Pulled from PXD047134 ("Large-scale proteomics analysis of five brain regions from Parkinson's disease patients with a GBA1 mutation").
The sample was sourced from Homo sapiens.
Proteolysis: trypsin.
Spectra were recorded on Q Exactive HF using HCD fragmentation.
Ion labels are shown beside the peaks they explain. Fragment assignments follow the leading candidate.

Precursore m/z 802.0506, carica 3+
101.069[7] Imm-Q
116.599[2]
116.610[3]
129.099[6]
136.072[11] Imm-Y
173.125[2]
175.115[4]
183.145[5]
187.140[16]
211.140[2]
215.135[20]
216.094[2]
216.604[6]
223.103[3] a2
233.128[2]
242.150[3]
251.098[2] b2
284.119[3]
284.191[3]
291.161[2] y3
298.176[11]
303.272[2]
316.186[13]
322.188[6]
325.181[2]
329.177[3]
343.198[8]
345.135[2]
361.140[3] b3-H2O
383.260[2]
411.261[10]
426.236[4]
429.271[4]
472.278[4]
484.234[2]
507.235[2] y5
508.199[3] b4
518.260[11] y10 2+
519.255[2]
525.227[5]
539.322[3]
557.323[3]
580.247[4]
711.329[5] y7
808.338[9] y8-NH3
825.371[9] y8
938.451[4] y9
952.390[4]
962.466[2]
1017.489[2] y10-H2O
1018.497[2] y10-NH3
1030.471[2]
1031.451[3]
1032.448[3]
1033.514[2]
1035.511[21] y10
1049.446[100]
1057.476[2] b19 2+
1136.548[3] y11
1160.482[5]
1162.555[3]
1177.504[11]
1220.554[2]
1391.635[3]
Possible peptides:
1) YSQEYSKPADVTPLNGFSEGSK [90%]
Modified residues: none | Elemental formula: C106H158N26O38 | Mass error: +2.9 ppm | Intensity explained: 25% | Source protein: Microtubule-associated protein 1B (MAP1B, P46821) | Protein positions: 1170-1191 | Neutral mass: 2403.130 Da | Termini: one end was not made by the enzyme | Order not shown by the fragments: Y1-S2, Q3-E4, Y5-V11, G16-F17, S18-E19, G20-K22